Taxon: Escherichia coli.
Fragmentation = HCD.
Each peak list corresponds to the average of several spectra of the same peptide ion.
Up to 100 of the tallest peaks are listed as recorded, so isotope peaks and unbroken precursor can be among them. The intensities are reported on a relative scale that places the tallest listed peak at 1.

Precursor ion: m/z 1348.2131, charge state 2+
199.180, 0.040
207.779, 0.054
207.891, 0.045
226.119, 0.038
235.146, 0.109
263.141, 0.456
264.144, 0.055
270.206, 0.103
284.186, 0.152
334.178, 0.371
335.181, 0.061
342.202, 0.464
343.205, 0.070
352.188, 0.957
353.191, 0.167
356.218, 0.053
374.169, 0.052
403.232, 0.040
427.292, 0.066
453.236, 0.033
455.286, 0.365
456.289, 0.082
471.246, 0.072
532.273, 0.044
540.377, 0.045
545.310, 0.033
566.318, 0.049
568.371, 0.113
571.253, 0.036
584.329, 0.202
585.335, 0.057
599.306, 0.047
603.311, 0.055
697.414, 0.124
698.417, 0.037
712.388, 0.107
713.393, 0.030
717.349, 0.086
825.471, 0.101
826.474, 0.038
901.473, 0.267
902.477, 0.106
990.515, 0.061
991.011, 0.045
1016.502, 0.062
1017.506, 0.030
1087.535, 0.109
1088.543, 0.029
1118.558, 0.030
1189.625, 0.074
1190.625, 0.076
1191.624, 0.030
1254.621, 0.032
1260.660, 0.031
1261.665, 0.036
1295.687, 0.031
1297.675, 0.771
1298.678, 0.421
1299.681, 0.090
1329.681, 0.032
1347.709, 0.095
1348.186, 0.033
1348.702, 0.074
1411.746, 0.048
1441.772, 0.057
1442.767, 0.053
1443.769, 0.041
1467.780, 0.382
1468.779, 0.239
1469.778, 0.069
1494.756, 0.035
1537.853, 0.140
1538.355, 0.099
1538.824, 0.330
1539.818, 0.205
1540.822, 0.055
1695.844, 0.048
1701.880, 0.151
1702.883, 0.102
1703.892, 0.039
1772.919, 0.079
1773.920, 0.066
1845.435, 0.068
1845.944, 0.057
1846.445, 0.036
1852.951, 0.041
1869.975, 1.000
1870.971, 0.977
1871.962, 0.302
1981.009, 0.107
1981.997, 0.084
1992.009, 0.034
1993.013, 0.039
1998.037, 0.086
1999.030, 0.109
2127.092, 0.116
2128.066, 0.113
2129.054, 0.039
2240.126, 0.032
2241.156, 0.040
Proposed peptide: IDILLEQ(+0.98)PAYAGLPIADALNAELDR [near certain, 99%]
Theoretical neutral mass: 2694.4116 Da | Share of listed intensity explained: 60% | Bond coverage: 17 of 24 | Protein match: Regulator of nucleoside diphosphate kinase (rnk, P0AFW4) | Location: 16-40 | Residues whose order the peaks leave open: I1-I3, G12-L13, P14-I15, A18-L19, L23-R25
Fragment assignments:
* 403.232 = y(3)
* 532.273 = y(4)
* 603.311 = y(5)
* 717.349 = y(6)
* 901.473 = y(8)
* 1016.502 = y(9)
* 1087.535 = y(10)
* 1297.675 = y(12)
* 1467.780 = y(14)
* 1538.824 = y(15)
* 1701.880 = y(16)
* 1772.919 = y(17)
* 1869.975 = y(18)
* 2128.066 = y(20)
* 342.202 = b(3)
* 455.286 = b(4)
* 568.371 = b(5)
* 697.414 = b(6)
* 1852.951 = y(18)-NH3
* 1981.009 = y(19)-H2O
* 427.292 = a(4)
* 540.377 = a(5)
* 356.218 = internal LLE
* 343.205 = b(3) M+1
* 456.289 = b(4) M+1
* 698.417 = b(6) M+1
* 902.477 = y(8) M+1
* 1017.506 = y(9) M+1
* 1088.543 = y(10) M+1
* 1298.678 = y(12) M+1
* 1299.681 = y(12) M+2
* 1468.779 = y(14) M+1
* 1469.778 = y(14) M+2
* 1539.818 = y(15) M+1
* 1540.822 = y(15) M+2
* 1702.883 = y(16) M+1
* 1703.892 = y(16) M+2
* 1773.920 = y(17) M+1
* 1870.971 = y(18) M+1
* 1871.962 = y(18) M+2
* 1981.997 = y(19)-H2O M+1
* 2129.054 = y(20) M+1